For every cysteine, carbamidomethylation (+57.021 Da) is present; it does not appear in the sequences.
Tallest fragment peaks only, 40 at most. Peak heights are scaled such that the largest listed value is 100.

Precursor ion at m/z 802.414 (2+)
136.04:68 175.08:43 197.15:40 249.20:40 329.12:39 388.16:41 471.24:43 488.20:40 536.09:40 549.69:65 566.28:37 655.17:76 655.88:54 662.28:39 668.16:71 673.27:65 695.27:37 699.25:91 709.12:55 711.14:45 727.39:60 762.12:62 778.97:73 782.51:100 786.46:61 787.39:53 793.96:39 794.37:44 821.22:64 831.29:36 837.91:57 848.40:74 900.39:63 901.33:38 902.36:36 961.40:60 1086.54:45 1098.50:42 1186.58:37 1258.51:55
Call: YIAASHLVNFPSER
P(correct): 90%
Modifications: none
Molecular formula: C73H110N20O21
Matched intensity: 14%
Bonds covered: 5 of 13
Taxon: Trichodesmium erythraeum
Precursor neutral mass: 1602.813 Da
Order not shown by the fragments: Y1-S5, V8-F10, P11-E13
Fragment matches: 175.08 = y1 | 488.20 = y4 | 848.40 = y7 | 961.40 = y8 | 1098.50 = y9 | 249.20 = a2

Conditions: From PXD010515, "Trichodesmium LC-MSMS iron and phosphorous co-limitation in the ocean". Sample: Trichodesmium erythraeum IMS101. Sample details: strain: IMS101. Proteolysis was carried out with trypsin. What were the spectra measured on? Orbitrap Fusion. Fragment m/z values are accurate only to about 0.5.